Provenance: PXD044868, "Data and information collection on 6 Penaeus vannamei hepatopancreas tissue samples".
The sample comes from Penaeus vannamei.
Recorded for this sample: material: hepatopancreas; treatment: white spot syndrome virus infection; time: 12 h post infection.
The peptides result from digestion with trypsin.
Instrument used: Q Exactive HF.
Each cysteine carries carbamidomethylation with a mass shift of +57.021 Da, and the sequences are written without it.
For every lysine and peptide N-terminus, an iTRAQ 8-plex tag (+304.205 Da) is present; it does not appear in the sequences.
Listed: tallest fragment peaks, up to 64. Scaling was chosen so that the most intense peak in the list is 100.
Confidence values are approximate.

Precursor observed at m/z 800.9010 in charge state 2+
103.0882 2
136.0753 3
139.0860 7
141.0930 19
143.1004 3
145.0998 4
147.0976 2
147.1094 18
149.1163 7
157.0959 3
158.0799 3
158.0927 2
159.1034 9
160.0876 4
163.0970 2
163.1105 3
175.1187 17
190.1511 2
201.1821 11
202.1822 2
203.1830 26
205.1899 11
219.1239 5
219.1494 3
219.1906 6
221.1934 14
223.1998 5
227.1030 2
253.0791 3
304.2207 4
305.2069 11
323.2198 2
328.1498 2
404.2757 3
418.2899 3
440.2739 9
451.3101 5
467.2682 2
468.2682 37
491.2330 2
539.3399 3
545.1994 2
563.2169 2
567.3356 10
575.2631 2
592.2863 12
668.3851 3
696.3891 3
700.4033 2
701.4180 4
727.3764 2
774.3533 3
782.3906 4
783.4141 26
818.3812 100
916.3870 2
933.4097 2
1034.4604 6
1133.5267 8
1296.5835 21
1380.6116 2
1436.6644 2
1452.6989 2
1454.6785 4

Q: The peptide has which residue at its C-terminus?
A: R, arginine.

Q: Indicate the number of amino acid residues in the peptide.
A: Residues: 11.

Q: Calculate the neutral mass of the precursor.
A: The calculation (m/z − 1.00728) × 2 returns 1599.787 Da.

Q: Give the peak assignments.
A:
175.1187 y1 +R
491.2330 y4 +GCV
592.2863 y5 +T
818.3812 y7 +PE
933.4097 y8 +D
1034.4604 y9 +T
1133.5267 y10 +V
468.2682 b1 +Y
567.3356 b2 +V
668.3851 b3 +T
783.4141 b4 +D
158.0927 y1-NH3
575.2631 y5-NH3
916.3870 y8-NH3
440.2739 a1
539.3399 a2
227.1030 internal PE
328.1498 internal PET
545.1994 internal PETGC
136.0753 Imm-Y

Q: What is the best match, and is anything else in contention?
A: YVTDPETGCVR (confidence 99%)

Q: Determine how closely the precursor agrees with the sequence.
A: The theoretical m/z is 800.9008, which gives an error of +0.3 ppm.

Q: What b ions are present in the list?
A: b1, b2, b3 and b4.

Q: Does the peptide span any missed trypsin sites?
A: Missed sites: 0.

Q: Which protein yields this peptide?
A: Pacifastin light chain (C7M84_012148, A0A423SZH0), residues 1170 to 1180.